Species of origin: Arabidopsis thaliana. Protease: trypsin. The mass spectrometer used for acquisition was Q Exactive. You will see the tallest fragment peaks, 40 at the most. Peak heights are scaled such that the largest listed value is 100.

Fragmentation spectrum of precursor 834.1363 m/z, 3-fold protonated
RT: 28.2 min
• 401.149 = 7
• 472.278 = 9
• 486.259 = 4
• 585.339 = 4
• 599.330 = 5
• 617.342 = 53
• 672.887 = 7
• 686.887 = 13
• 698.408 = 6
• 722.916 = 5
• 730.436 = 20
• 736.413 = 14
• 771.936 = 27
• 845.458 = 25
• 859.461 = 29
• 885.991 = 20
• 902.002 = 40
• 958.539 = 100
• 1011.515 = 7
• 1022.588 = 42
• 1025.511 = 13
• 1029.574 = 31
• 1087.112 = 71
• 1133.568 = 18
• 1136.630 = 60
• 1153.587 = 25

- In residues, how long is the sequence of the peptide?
  It has 23 residues.

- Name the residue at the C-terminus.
  Arginine (R).

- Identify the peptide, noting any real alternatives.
  VEVEKIIGRGSGFVAVEIPFTPR, 0.99

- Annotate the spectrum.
  958.54 -> y8, 1087.11 -> y20 2+, 617.34 -> y5, 1022.59 -> y19 2+, 902.00 -> y17 2+, 1029.57 -> y9, 859.46 -> y7, 771.94 -> b15 2+, 845.46 -> y16 2+, 885.99 -> b17 2+, 736.41 -> b14 2+, 686.89 -> b13 2+, 698.41 -> b6, 599.33 -> y5-H2O, 486.26 -> internal-EVEK